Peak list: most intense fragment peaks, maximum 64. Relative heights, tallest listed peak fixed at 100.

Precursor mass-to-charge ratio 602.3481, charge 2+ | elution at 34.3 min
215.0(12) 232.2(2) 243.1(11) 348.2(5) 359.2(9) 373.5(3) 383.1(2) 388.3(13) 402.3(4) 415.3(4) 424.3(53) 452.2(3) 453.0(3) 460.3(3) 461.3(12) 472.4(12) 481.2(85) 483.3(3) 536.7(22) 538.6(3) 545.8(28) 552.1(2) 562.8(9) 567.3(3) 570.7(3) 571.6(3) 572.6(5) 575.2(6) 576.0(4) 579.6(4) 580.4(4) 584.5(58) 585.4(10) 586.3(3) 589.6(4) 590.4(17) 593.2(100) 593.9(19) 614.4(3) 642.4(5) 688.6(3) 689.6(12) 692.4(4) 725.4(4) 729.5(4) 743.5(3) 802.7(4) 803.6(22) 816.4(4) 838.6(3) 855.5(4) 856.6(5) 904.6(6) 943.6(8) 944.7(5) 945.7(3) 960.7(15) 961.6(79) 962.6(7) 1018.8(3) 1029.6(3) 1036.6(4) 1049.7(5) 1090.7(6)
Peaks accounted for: a2 (215.0), b2 (243.1), y3 (348.2), y7(2+) (402.3), y8(2+) (453.0), y4 (461.3), y9-H2O(2+) (472.4), y9(2+) (481.2), y10(2+) (545.8), y5 (590.4), precursor-H2O(2+) (593.2), b6 (614.4), y6 (689.6), b7-H2O (725.4), b7 (743.5), y7 (803.6), b8 (856.6), y8 (904.6), y9-H2O (943.6), y9-H2O M+1 (944.7), y9 (961.6), y9 M+1 (962.6), b10 (1049.7), y10 (1090.7)
Assignment: LEGTNVELGK[Label:13C(6)15N(2)]K[Label:13C(6)15N(2)] [near certain, 99%]
Theoretical neutral mass: 1202.6842 Da | Precursor error: -2.1 ppm | Intensity explained: 59% | Bond coverage: 9 of 10 | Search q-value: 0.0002 | Protein: Succinate--CoA ligase [ADP-forming] subunit beta (sucC, A6QGE5) | Organism: Staphylococcus aureus | Order not fixed by the main ion series: G9-K10

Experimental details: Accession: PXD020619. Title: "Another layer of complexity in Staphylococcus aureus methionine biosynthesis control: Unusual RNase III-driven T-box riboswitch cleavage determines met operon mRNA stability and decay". The analysed material came from Staphylococcus aureus subsp. aureus str. Newman. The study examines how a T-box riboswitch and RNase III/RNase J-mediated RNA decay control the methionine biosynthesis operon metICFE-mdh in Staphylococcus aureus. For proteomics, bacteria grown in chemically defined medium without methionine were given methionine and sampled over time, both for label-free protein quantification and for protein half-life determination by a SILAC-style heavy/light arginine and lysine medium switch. The proteins were cleaved with trypsin. Fragmentation was done with CID. Fragments were measured at unit resolution, so match them within 0.5 m/z.